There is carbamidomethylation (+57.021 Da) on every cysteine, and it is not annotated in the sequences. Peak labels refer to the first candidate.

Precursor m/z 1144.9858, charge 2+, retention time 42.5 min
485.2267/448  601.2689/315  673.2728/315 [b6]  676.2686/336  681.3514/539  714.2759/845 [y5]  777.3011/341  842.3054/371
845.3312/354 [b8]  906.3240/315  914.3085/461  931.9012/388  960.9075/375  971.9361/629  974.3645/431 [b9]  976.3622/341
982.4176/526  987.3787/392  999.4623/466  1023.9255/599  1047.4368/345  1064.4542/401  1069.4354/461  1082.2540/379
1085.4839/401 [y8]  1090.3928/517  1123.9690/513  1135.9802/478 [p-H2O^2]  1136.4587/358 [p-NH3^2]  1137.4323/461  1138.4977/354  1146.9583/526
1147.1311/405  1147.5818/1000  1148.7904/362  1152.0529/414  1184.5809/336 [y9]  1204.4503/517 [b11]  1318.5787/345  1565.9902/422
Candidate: YYTSASGDEMVSLK(carb)DYCTR
Match probability: 40%
Alternative assignments: n/a

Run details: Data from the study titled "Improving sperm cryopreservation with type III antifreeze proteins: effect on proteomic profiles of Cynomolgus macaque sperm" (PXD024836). Sample details: organism: Macaca fascicularis; material: sperm. The protein sample was treated with trypsin for digestion. Spectra from timsTOF Pro.